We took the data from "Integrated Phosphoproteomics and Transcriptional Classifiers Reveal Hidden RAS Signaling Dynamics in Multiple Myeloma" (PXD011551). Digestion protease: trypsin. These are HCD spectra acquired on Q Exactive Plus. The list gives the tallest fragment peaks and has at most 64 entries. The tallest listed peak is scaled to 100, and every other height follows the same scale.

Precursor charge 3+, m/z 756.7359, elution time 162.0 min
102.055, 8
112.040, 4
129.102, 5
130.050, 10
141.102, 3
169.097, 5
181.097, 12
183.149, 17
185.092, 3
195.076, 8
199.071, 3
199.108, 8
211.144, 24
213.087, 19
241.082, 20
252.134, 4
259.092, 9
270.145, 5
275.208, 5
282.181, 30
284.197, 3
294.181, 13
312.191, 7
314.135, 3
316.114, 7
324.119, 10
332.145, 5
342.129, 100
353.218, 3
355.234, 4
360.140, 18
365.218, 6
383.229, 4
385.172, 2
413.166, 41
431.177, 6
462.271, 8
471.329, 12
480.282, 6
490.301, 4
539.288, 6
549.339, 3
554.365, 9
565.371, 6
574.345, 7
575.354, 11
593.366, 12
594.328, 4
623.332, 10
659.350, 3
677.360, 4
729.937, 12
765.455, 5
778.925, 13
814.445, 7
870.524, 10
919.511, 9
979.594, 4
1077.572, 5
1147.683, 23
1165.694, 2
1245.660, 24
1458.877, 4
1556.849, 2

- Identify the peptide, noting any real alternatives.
  (ac)-SETAPLAPTIPAPAEKT(ph)PVKK
Chance of being right: 0.99
Other contenders: -

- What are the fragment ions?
  275.208: y2 +KK
471.329: y4 +PV
1077.572: y9
539.288: y9^2
1245.660: y11 +PA
623.332: y11^2
1556.849: y14 +PTI
778.925: y14^2
814.445: y15^2 +A
919.511: y17^2 +PL
130.050: b1 +(ac)-S
259.092: b2 +E
360.140: b3 +T
431.177: b4 +A
129.102: y1-18
554.365: y5-98
979.594: y9-98
490.301: y9-98^2
1147.683: y11-98
574.345: y11-98^2
1458.877: y14-98
729.937: y14-98^2
765.455: y15-98^2
870.524: y17-98^2
241.082: b2-18
342.129: b3-18
413.166: b4-18
102.055: a1
332.145: a3
141.102: internal AP-28
169.097: internal AP
181.097: internal PT-18
183.149: internal PL-28
199.108: internal PT
211.144: internal PL
252.134: internal TAP-18
270.145: internal TAP
282.181: internal APL
294.181: internal PTI-18
312.191: internal PTI
353.218: internal APLA
383.229: internal TAPL
480.282: internal PLAPT
593.366: internal PLAPTI
594.328: internal PAPAEK

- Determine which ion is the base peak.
  At m/z 342.129 the ion is b3-18, which denotes the first 3 residues (SET), charge 1+ after loss of water.

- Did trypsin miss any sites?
  Yes, 2: after K16 and K20.

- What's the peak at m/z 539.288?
  m/z 539.288 corresponds to y9^2, i.e. the last 9 residues (PAEKTPVKK), charge 2+.